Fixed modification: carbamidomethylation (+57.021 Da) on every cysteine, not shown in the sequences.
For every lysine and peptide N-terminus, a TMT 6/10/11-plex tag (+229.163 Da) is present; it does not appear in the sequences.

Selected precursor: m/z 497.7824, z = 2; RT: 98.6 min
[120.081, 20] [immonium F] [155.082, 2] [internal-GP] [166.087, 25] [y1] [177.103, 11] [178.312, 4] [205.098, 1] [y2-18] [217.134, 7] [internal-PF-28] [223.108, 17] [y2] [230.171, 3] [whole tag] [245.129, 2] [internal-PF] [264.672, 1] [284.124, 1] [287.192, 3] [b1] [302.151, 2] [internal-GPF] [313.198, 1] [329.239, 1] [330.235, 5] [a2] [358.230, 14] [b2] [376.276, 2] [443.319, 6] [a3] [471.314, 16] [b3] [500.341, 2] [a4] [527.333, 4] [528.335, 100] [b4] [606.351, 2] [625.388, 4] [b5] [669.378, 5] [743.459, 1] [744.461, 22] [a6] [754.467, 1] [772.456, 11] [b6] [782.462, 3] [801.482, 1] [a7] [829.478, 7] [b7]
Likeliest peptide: GALGPFGF - confident
Mass error: +1.6 ppm
Matched intensity: 88%
Backbone bonds with an ion: 7 of 7
Termini: one end was not made by the enzyme
Stretches of unproven order: none

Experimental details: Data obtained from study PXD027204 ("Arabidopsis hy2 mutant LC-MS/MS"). The biological source of the sample is Arabidopsis thaliana. Conditions of this sample: strain: Col-4; material: seedlings; genotype: wild type; medium: half-strength Murashige and Skoog, 1% sucrose, agar; fraction: 5. The digesting enzyme was trypsin. Peptides were fragmented with HCD and the spectra were recorded on Orbitrap Fusion Lumos.